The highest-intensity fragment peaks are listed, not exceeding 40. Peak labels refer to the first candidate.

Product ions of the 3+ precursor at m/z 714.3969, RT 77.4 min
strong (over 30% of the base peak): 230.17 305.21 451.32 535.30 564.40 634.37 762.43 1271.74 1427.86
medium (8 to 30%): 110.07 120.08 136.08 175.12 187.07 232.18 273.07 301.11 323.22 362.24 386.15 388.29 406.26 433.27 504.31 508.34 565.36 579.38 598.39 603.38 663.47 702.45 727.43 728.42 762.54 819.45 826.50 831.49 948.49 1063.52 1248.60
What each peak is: 451.32: y1, 762.43: b4, 634.37: b3, 305.21: intact tag, 564.40: y2, 535.30: b2, 663.47: y3, 948.49: b6, 819.45: b5, 406.26: b1, 1063.52: b7, 187.07: internal GE, 762.54: y4, 1248.60: b9, 301.11: internal DGQ
Peptide call: (+304.21)-TEVQGEDGQMVVIK(+304.21), probability 0.99
Modified residues: a TMTpro tag on the N-terminus and a TMTpro tag on K14
Chemical formula: C80[13C]14H159N19[15N]4O30S
Intensity explained: 48%
Cleavages seen: 12 of 13
Protein: DNA-directed RNA polymerase III subunit RPC4 (Polr3d, Q91WD1)
Position in protein: 289-302
Measured neutral mass: 2140.169 Da
Residues whose order the peaks leave open: G8-Q9

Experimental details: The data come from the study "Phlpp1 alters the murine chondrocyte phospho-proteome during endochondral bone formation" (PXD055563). Biological source: Mus musculus. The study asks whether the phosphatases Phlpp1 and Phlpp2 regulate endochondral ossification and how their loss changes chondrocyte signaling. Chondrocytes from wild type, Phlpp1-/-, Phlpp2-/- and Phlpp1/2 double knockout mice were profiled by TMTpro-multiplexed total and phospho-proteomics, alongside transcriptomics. Sample conditions: material: chondrocytes; extract: total protein (unenriched); fraction: 09. The protein sample was treated with trypsin for digestion. The experiment used Orbitrap Fusion Lumos as its mass spectrometer.